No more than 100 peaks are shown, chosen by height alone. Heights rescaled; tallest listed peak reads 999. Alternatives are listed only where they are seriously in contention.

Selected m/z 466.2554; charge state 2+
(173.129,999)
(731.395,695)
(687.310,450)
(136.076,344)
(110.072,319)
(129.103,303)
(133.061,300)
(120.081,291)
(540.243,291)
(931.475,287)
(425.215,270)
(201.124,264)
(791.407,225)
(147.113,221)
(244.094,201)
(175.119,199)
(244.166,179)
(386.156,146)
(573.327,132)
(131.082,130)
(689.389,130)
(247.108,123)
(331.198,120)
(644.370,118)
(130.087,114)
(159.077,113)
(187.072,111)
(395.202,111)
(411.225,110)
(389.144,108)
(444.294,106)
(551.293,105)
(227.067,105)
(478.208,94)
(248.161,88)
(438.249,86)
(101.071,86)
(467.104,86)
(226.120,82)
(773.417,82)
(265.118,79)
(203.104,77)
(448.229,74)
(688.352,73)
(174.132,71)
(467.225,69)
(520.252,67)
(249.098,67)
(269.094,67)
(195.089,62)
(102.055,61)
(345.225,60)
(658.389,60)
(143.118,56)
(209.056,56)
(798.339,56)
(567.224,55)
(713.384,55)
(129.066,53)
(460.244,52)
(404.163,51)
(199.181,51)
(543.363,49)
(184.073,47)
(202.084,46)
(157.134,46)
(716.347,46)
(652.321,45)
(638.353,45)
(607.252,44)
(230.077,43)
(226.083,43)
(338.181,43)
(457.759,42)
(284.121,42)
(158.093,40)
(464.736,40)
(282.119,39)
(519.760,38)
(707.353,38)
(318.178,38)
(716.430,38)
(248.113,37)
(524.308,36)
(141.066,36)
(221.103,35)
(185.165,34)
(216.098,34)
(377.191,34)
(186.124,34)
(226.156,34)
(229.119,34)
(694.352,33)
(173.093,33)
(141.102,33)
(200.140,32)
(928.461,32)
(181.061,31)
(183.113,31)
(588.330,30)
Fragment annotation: a2+ (173.13), y7+ (731.40), y1-H2O+ (129.10), b2+ (201.12), y1+ (147.11), y2+ (244.17), y5+ (573.33), y3+ (331.20), y1-NH3+ (130.09), b7+ (688.35), a2+ iso1 (174.13), imm. E (102.06), y7-H2O+ (713.38), y4+ (460.24), y2-H2O+ (226.16), b2-H2O+ (183.11)
Peptide call: SLSALESPK
Estimated confidence: 0.90
Alternative assignments: none in contention
Mods: none | Calculated mass: 930.5022 Da | Share of listed intensity explained: 31% | Protein match: CoA-binding domain-containing protein (SMACR_04741, A0A8S9A8U0) | Residues: 120-128

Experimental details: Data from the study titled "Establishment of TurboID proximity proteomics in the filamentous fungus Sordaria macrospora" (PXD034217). Taxon: Sordaria macrospora. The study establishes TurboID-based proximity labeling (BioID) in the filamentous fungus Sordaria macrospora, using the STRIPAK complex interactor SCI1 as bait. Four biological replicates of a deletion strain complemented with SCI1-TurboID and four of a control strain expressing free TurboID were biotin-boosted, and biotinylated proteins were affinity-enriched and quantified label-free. Mycelium ground in liquid nitrogen, lysed, SDS-denatured; biotinylated proteins enriched on Strep-Tactin Sepharose, short SDS-PAGE, in-gel trypsin digest, C18 StageTips; nanoLC C18 50 cm, Q Exactive HF, HCD, label-free quantification (MaxQuant). The sample: material: mycelium; medium: Sordaria Westergaard's medium with 50 nM biotin and 40 mg/L arginine; time: 4 days growth; treatment: biotin boost 10 µM, 30 min; extract: biotin affinity purification (Strep-Tactin). The proteins were cleaved with trypsin. Measured on Q Exactive HF. The peak lists were processed by MaxQuant, which moves fragments of known charge to their 1+ m/z.